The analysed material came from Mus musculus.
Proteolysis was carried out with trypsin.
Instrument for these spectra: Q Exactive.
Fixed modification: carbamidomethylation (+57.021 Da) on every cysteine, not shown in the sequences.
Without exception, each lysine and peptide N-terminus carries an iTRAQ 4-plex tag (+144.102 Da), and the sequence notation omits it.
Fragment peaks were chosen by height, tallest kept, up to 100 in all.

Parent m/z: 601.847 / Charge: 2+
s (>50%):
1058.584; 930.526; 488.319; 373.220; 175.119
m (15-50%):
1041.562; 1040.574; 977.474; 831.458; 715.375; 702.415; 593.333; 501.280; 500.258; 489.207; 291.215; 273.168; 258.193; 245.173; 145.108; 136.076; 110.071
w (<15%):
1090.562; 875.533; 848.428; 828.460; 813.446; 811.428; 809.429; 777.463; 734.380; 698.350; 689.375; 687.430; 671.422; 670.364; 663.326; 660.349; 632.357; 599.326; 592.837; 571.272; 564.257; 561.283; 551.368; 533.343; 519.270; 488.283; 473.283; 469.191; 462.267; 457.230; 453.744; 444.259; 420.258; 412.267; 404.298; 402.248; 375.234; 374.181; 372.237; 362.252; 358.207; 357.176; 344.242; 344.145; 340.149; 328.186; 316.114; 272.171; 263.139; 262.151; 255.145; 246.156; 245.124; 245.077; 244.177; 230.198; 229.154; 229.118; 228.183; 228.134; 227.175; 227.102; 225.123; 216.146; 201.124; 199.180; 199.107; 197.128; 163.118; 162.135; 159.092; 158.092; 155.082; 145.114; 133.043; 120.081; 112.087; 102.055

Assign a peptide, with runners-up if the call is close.
  QVEVDLLSR: confident, 99%

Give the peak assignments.
102.055 → E immonium
112.087 → R-NH3 immonium
145.108 → tag ion
158.092 → y1-NH3
175.119 → y1
245.124 → y2-NH3
245.173 → a1
262.151 → y2
273.168 → b1
328.186 → internal VEV
344.145 → internal EVD
344.242 → a2
358.207 → y3-NH3
372.237 → b2
375.234 → y3
457.230 → internal EVDL
473.283 → a3
488.319 → y4
501.280 → b3
592.837 → p-H2O++
593.333 → p-NH3++
698.350 → b5-NH3
702.415 → y6
715.375 → b5
811.428 → b6-NH3
813.446 → y7-H2O
828.460 → b6
831.458 → y7
930.526 → y8